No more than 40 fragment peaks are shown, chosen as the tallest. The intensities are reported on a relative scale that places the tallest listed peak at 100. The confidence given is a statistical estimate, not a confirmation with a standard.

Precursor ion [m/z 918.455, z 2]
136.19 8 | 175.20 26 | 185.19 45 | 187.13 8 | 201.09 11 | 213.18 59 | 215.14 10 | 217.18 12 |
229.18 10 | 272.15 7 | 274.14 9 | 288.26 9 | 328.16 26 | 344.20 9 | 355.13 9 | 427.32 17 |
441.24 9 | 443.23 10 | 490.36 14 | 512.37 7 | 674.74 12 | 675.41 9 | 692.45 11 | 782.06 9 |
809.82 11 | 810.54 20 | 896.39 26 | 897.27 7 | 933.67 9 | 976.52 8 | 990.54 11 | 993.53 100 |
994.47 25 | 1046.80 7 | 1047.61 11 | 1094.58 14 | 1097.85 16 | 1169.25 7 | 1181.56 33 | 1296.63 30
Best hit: VLVDLDSTPGFSDESVR
Probability correct: 0.99
Other contenders: none
PTMs: none
Molecular formula: C79H126N20O30
Explained intensity: 65%
Backbone bonds with an ion: 11 of 16
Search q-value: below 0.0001
Residues the ladder does not order: V1-L2, V3-D4, G10-F11, S12-D13, E14-S15
Matched peaks: 993.53 (y9) | 213.18 (b2) | 185.19 (a2) | 1181.56 (y11) | 1296.63 (y12) | 175.20 (y1) | 896.39 (y8) | 994.47 (y9 M+1) | 427.32 (b4) | 1094.58 (y10) | 490.36 (y4) | 692.45 (y6) | 344.20 (y3-NH3) | 675.41 (y6-NH3) | 274.14 (y2) | 976.52 (y9-NH3) | 512.37 (a5) | 897.27 (y8 M+1)

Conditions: Organism of origin: Mycolicibacterium smegmatis. Experimental condition: material: whole cells; medium: Middlebrook 7H9; time: mid-exponential phase (OD600 0.8); genotype: wild type. Digested with trypsin. Which instrument? Orbitrap Fusion. The fragment scans are low resolution (about ±0.5 m/z).